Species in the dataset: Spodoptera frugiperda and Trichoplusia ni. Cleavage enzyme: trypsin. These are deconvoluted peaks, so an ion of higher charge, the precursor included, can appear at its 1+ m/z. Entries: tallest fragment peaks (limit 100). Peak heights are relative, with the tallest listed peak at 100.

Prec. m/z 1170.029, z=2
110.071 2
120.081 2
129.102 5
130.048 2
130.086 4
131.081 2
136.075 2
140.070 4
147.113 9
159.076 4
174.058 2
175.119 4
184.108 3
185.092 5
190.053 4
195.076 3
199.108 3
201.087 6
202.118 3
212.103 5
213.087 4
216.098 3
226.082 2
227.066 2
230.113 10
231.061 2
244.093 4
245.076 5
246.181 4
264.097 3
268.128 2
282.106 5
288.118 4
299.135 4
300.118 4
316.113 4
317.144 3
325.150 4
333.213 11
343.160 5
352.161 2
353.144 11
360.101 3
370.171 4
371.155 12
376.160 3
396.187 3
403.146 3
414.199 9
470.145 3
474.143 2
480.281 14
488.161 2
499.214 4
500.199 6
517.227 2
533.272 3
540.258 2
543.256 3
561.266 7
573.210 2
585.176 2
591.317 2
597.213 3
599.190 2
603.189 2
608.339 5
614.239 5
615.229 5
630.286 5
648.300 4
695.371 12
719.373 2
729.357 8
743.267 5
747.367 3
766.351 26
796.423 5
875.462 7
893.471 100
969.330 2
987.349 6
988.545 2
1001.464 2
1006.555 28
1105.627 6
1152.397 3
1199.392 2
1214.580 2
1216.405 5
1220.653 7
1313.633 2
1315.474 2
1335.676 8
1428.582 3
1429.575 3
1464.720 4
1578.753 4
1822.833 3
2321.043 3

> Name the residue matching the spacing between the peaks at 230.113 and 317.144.
Taking the difference yields 87.031, in agreement with serine (S), residue mass 87.032.

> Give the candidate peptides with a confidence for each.
1) QTSAEDENEDDVLPTSQFSVK (firm, 99%)

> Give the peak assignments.
y8 at 893.471; y9 at 1006.555; y4 at 480.281; y6 at 695.371; b4-NH3 at 371.155; y3 at 333.213; b2 at 230.113; y1 at 147.113; internal-PTSQ at 414.199; y12 at 1335.676; y11 at 1220.653; internal-PTSQF at 561.266; y8-H2O at 875.462; y10 at 1105.627; internal-AE at 201.087; b5-NH3 at 500.199; b9-NH3 at 987.349; b6-H2O at 614.239; b2-H2O at 212.103; y5 at 608.339; b6-NH3 at 615.229; internal-ED at 245.076; y7 at 796.423; y1-H2O at 129.102; b2-NH3 at 213.087; b3-H2O at 299.135; b3-NH3 at 300.118; b4-H2O at 370.171; internal-SA at 159.076; internal-SAE at 288.118; internal-PTSQFS at 648.300; y1-NH3 at 130.086; internal-EN at 244.093; y14 at 1578.753; y13 at 1464.720; y2 at 246.181; internal-AED at 316.113; b5-H2O at 499.214; internal-SQ at 216.098; b13-H2O M+1 at 1429.575; a2 at 202.118; internal-EDD at 360.101; b13-H2O at 1428.582; b3 at 317.144; internal-PT at 199.108; y16 at 1822.833; internal-SAED at 403.146; internal-EDEN at 488.161; y5-NH3 at 591.317; internal-ED-H2O at 227.066; y9-H2O at 988.545; immonium F at 120.081; internal-SA-CO at 131.081; internal-EN-H2O at 226.082; b5 at 517.227; internal-NEDD at 474.143; internal-DD at 231.061

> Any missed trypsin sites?
Zero missed sites.

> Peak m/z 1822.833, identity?
The peak at m/z 1822.833 is y16: the last 16 residues (DENEDDVLPTSQFSVK), charge 1+.

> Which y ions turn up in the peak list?
y1, y2, y3, y4, y5, y6, y7, y8, y9, y10, y11, y12, y13, y14 and y16.